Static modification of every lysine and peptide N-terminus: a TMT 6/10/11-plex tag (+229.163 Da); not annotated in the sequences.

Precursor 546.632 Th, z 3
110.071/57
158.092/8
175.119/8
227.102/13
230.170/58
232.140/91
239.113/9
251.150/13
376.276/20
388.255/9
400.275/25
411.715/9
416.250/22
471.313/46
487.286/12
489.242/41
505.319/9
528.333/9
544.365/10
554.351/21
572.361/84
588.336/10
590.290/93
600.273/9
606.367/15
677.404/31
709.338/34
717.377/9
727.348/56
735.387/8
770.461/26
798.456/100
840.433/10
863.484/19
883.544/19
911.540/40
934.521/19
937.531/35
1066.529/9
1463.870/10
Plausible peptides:
- GIATPELHTAADGR | 99%
Modifications: only the fixed ones; Calculated mass: 1636.8736 Da; Intensity explained: 78%; Backbone bonds with an ion: 9 of 13; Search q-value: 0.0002; Neutral mass: 1636.874 Da; Residues the ladder does not order: G1-I2, P5-E6, A10-D12
Fragment annotation: immonium H (110.071); y1-NH3 (158.092); y1 (175.119); internal-PE (227.102); tag ion (230.170); y2 (232.140); internal-HT (239.113); internal-LH (251.150); b2 (400.275); y8-H2O 2+ (411.715); b3 (471.313); y5 (489.242); a4 (544.365); b4-H2O (554.351); b4 (572.361); y6 (590.290); y7-H2O (709.338); y7 (727.348); a6 (770.461); b6 (798.456); y8 (840.433); a7 (883.544); b7 (911.540); y10 (1066.529)

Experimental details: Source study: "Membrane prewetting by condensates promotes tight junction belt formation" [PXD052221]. Source species: Canis lupus familiaris. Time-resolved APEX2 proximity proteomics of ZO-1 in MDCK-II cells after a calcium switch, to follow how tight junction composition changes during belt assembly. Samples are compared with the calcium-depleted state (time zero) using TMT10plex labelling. Sample conditions: strain: MDCK-II. The proteins were cleaved with trypsin. Instrument used: Orbitrap Fusion Lumos.